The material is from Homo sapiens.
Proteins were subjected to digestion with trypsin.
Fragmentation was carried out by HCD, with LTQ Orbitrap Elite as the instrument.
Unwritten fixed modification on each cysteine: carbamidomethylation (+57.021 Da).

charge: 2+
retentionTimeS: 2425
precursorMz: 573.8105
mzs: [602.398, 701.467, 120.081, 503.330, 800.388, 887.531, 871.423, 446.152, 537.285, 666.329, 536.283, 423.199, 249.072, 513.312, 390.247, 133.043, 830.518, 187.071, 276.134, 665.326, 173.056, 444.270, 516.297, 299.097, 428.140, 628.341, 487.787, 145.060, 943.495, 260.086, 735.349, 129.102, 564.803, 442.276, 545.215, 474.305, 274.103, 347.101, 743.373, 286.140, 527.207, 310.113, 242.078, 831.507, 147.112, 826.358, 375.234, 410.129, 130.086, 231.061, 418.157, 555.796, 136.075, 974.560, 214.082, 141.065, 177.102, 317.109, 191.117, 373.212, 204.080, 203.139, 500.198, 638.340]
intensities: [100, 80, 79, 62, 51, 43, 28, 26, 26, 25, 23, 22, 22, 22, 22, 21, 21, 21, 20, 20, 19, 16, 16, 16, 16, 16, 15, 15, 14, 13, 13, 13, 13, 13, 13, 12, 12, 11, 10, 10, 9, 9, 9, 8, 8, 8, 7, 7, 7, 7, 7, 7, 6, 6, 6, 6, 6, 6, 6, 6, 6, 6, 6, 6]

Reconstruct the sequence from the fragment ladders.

The precursor has m/z 573.8105 and charge 2+, which gives a neutral mass of 1145.606 Da.

y ladder from the C-terminus, baseline water + proton = 19.018:
y1 147.112: +128.094 = K
y3 390.247: +243.135 = a gap that fits D + K, or R + S (order open)
y4 503.330: +113.083 = L/I
y5 602.398: +99.068 = V
y6 701.467: +99.069 = V
y7 830.518: +129.051 = E
y8 887.531: +57.013 = G
y9 974.560: +87.029 = S
Between the last y ion and the whole peptide (MH+): 172.05 = a gap that fits D + G (order open)

b fragments, read from the N-terminus, starting with one proton (1.007):
b2 173.056: +172.049 = a gap that fits D + G (order open)
b3 260.086: +87.030 = S
b4 317.109: +57.023 = G
b5 446.152: +129.043 = E
b6 545.215: +99.063 = V

These steps get as far as <gap 172.049>SGEVVL<gap 243.135>K, leaving the gaps open. Read L as L or I.

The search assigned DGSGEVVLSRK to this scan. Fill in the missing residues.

Gap 172.049 -> DG (172.048)
Gap 243.135 -> SR (243.133)
Total: 1145.604 Da calculated, 1145.606 Da from the precursor.

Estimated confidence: 99%
Peaks accounted for: 129.102 = y1-H2O, 130.086 = y1-NH3, 145.060 = a2, 147.112 = y1, 173.056 = b2, 187.071 = int. GE, 242.078 = b3-H2O, 260.086 = b3, 274.103 = int. SGE, 286.140 = int. GEV, 299.097 = b4-H2O, 317.109 = b4, 390.247 = y3, 418.157 = a5, 428.140 = b5-H2O, 444.270 = y8 2+, 446.152 = b5, 487.787 = y9 2+, 503.330 = y4, 516.297 = y10 2+, 527.207 = b6-H2O, 545.215 = b6, 564.803 = precursor-H2O 2+, 602.398 = y5, 701.467 = y6, 830.518 = y7, 887.531 = y8, 974.560 = y9